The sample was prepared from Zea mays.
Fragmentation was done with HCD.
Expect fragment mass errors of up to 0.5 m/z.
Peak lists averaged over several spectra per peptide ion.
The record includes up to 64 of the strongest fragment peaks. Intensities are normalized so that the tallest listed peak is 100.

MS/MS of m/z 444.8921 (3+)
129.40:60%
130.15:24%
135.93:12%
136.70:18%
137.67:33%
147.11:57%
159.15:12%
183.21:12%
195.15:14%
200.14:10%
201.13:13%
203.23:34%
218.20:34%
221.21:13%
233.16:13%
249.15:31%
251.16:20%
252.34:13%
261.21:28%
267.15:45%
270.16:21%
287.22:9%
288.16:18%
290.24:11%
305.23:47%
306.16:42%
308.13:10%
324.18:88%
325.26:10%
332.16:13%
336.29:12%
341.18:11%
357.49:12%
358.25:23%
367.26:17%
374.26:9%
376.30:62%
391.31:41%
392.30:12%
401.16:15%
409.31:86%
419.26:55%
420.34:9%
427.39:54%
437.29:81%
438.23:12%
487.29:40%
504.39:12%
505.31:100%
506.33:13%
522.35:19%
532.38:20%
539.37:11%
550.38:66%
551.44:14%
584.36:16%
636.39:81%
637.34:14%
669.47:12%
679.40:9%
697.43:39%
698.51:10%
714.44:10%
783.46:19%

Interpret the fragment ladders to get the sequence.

Precursor m/z 444.8921, charge 3+, neutral mass 1331.654 Da.

From the C-terminus, the y series, with water plus one proton (19.018) as its origin:
y1 147.11: +128.09 = K/Q
y2 218.20: +71.09 = A
y3 305.23: +87.03 = S
y4 376.30: +71.07 = A
y5 505.31: +129.01 = E
y6 636.39: +131.08 = M
y7 783.46: +147.07 = F
Gap between the last y ion and the whole peptide (MH+): 549.20 = an unassigned stretch

The b series goes from the N-terminus, and its starting value is a proton (1.007):
b2 267.15: +266.14 = a gap consistent with C + Y, or E + H
b3 324.18: +57.03 = G
b4 437.29: +113.11 = L/I
b5 550.38: +113.09 = L/I
b6 697.43: +147.05 = F

Putting the steps together: [266.14 Da]GLLFMEASA(K/Q). This is not a full sequence. Mass does not tell L from I, so L stands for either.

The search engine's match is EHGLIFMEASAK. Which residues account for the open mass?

266.14: EH, 266.102 by calculation
Its calculated mass is 1331.654 Da, and the precursor gives 1331.654.

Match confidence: secure
Explained peaks:
m/z 147.11: y1
m/z 201.13: y2-NH3
m/z 218.20: y2
m/z 249.15: b2-H2O
m/z 267.15: b2
m/z 287.22: y3-H2O
m/z 288.16: y3-NH3
m/z 305.23: y3
m/z 324.18: b3
m/z 358.25: y4-H2O
m/z 376.30: y4
m/z 419.26: b4-H2O
m/z 420.34: b4-H2O M+1
m/z 437.29: b4
m/z 438.23: b4 M+1
m/z 505.31: y5
m/z 506.33: y5 M+1
m/z 522.35: a5
m/z 532.38: b5-H2O
m/z 550.38: b5
m/z 551.44: b5 M+1
m/z 636.39: y6
m/z 637.34: y6 M+1
m/z 679.40: b6-H2O
m/z 697.43: b6
m/z 698.51: b6 M+1
m/z 783.46: y7